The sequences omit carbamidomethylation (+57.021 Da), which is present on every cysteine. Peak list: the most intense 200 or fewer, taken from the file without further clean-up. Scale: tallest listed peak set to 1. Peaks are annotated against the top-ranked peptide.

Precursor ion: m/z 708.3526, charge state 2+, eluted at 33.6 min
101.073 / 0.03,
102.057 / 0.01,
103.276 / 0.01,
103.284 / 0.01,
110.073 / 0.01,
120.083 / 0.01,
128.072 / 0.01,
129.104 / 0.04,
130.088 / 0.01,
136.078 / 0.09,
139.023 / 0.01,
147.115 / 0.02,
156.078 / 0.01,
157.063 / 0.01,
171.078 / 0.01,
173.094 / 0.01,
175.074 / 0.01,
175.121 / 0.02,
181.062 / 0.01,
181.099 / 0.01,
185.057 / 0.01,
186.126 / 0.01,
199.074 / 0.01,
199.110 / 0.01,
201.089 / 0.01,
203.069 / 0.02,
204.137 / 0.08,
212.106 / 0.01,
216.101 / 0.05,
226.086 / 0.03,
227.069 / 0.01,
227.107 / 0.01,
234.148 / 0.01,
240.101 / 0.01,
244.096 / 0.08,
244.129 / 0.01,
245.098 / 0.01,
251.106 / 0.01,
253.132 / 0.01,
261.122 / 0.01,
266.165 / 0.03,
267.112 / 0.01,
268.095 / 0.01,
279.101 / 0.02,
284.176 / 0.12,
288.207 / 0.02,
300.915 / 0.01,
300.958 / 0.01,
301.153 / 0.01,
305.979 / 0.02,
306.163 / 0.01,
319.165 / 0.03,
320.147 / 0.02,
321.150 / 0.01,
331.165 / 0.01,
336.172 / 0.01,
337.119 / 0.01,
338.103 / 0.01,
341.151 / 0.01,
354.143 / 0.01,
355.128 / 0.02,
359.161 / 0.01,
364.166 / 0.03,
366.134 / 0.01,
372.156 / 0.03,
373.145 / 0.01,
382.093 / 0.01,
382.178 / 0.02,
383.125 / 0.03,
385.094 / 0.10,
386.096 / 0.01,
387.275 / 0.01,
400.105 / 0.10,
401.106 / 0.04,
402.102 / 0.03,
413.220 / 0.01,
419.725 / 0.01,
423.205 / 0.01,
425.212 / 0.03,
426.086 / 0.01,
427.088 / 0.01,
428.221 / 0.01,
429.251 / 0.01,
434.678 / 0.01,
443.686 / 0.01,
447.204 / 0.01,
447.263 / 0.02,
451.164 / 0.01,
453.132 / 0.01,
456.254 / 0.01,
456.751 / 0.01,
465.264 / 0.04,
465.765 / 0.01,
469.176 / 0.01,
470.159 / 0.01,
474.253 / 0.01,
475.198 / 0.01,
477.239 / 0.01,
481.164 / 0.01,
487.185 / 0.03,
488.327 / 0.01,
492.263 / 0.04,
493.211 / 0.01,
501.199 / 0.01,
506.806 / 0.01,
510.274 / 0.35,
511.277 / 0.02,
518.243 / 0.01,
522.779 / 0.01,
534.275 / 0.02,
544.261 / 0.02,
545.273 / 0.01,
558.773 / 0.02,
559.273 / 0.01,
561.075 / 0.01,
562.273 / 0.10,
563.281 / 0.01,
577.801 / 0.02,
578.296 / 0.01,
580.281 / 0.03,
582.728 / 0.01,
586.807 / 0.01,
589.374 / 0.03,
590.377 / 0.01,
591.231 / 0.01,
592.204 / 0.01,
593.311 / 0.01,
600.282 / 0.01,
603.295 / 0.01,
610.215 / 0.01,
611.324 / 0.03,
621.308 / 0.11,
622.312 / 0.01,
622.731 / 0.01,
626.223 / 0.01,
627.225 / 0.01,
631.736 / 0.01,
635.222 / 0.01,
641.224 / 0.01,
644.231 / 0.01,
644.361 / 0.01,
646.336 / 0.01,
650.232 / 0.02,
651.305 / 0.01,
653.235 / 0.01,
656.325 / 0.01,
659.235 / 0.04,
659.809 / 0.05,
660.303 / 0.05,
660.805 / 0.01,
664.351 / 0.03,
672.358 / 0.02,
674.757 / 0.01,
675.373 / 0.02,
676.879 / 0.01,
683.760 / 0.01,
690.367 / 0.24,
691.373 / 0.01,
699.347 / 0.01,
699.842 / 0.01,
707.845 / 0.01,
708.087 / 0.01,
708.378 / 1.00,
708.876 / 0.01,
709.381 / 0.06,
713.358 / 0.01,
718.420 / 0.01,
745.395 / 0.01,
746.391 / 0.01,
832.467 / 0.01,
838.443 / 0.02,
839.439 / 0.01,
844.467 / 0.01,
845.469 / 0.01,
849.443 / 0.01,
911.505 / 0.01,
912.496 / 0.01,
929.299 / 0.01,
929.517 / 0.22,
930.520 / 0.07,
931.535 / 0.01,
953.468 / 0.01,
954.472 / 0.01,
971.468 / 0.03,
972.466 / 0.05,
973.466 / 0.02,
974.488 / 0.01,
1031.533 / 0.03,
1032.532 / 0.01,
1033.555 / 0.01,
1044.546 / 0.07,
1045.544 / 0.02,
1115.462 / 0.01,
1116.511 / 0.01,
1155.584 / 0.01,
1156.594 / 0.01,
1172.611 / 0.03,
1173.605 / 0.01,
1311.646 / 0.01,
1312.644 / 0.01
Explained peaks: y1 (175.12) | y2 (288.21) | y3 (387.28) | y4 (488.33) | y5 (589.37) | y6 (718.42) | y7 (832.47) | y8 (929.52) | y8^2+ (465.26) | y9 (1044.55) | y9^2+ (522.78) | y10 (1172.61) | y10^2+ (586.81) | b2 (244.10) | b3 (372.16) | b4 (487.19) | y8-H2O (911.51) | y8-NH3 (912.50) | y8-H2O^2+ (456.25) | y10-NH3 (1155.58) | y10-H2O^2+ (577.80) | b2-H2O (226.09) | b2-NH3 (227.07) | b3-H2O (354.14) | b3-NH3 (355.13) | b4-H2O (469.18) | b4-NH3 (470.16) | a2 (216.10) | parent-H2O^2+ (699.35) | internal QDP (341.15) | imm(Q) (101.07) | imm(E) (102.06) | b2 13C (245.10) | y8-H2O^2+ 13C (456.75) | y8^2+ 13C (465.77) | y5 13C (590.38) | parent-H2O^2+ 13C (699.84) | y8 13C (930.52) | y9 13C (1045.54) | y10-NH3 13C (1156.59) | y10 13C (1173.61)
Peptide: NEQDPNETTVLR (confidence 99%)
Modified residues: none
Formula: C57H94N18O24
Matched intensity: 20%
Bond coverage: 10 of 11
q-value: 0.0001
Protein: Chromosomal replication initiator protein DnaA (dnaA, A0AAW8RA95)
Protein's organism: Carnobacterium divergens
Order not fixed by the main ion series: N1-E2

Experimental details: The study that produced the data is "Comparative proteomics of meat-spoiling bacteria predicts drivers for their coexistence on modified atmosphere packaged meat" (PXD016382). Conditions of this sample: material: bacterial cells; medium: meat simulation medium; time: exponential growth phase. The peptides come from proteins digested with trypsin. Instrument: Q Exactive HF-X, HCD.